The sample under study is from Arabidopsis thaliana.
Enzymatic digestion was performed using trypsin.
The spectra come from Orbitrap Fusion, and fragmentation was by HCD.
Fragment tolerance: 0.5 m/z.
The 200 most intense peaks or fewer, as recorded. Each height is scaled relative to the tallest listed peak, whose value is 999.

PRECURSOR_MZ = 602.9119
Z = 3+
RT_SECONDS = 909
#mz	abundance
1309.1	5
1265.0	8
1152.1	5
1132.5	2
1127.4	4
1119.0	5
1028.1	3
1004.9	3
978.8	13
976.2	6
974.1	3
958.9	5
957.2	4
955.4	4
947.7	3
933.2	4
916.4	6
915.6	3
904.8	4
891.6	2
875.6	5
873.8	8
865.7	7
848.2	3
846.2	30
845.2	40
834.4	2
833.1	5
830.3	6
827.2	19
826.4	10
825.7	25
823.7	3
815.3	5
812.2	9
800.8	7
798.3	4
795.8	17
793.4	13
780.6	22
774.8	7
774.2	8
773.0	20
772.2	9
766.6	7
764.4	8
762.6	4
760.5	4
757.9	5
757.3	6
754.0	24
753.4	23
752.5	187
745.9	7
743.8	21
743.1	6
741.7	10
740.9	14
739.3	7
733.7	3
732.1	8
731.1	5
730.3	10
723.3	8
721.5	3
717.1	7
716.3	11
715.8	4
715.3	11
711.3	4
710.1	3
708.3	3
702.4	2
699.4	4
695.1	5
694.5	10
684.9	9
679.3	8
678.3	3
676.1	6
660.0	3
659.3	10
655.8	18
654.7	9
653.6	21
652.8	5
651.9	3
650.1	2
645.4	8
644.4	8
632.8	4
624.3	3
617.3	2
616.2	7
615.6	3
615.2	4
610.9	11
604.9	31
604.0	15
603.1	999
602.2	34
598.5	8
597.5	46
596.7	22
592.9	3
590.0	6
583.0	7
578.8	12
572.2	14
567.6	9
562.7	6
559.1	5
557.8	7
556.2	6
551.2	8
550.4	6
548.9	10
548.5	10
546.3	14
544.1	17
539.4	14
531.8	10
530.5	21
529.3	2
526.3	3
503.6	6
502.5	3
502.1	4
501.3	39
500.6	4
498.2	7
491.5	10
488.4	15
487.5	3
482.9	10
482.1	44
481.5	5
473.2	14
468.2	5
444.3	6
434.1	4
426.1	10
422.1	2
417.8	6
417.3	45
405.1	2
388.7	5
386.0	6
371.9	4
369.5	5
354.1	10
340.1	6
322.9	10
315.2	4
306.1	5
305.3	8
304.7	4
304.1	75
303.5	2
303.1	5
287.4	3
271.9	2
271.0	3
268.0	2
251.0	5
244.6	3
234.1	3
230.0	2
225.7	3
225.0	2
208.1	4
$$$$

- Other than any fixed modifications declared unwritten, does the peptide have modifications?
  No modification to report.

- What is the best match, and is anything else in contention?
  RGGDDGGDDEGNSRDER (secure, 99%)

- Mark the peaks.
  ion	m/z
b15^2+	752.5
y2	304.1
y8^2+	482.1
b9	845.2
b5	501.3
y16^2+	825.7
y10^2+	596.7
y12^2+	653.6
b9-18	827.2
b8	730.3
b8 isotope	731.1
b5 isotope	502.1

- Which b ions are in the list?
  b5, b8, b9 and b15.

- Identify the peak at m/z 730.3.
  Peak m/z 730.3 -> b8: the first 8 residues (RGGDDGGD), charge 1+.

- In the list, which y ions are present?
  y2, y8, y10, y12 and y16.